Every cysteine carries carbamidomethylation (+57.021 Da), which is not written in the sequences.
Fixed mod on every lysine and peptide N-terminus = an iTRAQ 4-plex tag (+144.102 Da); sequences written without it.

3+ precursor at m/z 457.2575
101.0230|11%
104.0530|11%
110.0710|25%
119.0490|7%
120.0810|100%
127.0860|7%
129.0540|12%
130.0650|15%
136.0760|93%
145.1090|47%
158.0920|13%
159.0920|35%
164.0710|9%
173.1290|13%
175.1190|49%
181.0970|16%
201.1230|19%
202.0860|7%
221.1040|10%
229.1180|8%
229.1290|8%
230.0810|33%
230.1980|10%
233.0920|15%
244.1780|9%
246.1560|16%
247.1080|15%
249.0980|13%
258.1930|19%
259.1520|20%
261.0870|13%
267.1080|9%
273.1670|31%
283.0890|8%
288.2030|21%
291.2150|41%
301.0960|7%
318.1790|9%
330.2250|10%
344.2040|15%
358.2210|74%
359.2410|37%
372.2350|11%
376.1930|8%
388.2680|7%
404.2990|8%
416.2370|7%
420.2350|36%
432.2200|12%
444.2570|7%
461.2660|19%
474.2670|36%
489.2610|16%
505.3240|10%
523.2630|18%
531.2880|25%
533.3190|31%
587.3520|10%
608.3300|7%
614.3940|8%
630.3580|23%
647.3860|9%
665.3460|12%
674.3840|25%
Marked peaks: y1 +R (175.1190) | y2 +A (246.1560) | y3 +L (359.2410) | y4 +D (474.2670) | y5 +L (587.3520) | y6 +S (674.3840) | b1 +Q (273.1670) | b2 +F (420.2350) | b3 +I (533.3190) | y1-NH3 (158.0920) | y2-NH3 (229.1290) | a3 (505.3240) | immonium F (120.0810) | immonium Y (136.0760) | whole tag (145.1090)
Ranking: {"QFIYSLDLAR": "99%"}
Modifications: only the fixed ones | Elemental formula: C61[13C]3H100N15[15N]O17 | Monoisotopic mass: 1368.7523 Da | Protein's organism: Mus musculus | Precursor neutral mass: 1368.751 Da

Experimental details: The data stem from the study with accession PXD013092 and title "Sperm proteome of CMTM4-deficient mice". Taxonomy: Mus musculus. Experimental condition: material: sperm; itraq mix: Cmtm4 knockout and wild type. Digested with trypsin. Data acquired on Q Exactive.